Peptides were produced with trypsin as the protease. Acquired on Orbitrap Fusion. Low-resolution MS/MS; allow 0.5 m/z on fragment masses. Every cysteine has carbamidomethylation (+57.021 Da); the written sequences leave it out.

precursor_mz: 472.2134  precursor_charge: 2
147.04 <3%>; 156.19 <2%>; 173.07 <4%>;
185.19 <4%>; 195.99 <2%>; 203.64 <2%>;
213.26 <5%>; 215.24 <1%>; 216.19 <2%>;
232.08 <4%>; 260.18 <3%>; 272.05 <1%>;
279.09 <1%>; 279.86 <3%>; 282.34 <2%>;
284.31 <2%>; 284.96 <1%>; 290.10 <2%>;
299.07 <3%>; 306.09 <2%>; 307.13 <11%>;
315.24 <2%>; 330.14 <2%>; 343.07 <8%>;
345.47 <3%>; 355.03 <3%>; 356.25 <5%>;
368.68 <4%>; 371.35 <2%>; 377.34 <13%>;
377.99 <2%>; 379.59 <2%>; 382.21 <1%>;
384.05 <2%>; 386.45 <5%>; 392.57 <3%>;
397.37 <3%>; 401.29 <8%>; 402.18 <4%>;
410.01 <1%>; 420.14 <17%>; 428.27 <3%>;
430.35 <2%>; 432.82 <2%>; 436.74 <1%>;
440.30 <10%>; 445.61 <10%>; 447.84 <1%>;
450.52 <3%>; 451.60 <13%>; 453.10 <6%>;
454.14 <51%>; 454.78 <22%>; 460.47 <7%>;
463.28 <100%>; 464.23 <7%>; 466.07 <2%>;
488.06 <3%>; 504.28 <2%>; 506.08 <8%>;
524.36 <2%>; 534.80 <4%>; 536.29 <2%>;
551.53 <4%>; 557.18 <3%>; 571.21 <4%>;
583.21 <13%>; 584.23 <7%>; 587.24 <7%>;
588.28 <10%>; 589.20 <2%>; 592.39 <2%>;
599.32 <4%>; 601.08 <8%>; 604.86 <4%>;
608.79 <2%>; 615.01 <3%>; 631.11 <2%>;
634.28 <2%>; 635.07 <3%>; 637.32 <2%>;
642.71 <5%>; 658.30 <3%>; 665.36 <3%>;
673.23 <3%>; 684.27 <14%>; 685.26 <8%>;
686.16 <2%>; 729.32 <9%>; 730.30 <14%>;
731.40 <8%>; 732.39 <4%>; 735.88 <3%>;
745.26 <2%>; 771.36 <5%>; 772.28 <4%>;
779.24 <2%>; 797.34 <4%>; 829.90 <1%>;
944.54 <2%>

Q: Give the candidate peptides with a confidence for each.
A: DGSTYICK
Est. probability: 98%
Not ruled out: -

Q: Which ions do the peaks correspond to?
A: 147.04 y1, 173.07 b2, 232.08 a3, 307.13 y2, 343.07 b4-18, 377.34 y6-18(2+), 420.14 y3, 463.28 parent-18(2+), 506.08 b5-18, 583.21 y4, 637.32 b6, 684.27 y5, 685.26 y5+i, 771.36 y6, 779.24 b7-18, 797.34 b7

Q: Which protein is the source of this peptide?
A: Uncharacterized protein (KP509_14G019200, A0A8T2TB29), residues 107 to 114; the same sequence is also encoded elsewhere (other genes: 3).

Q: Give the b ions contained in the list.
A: b2, b6 and b7.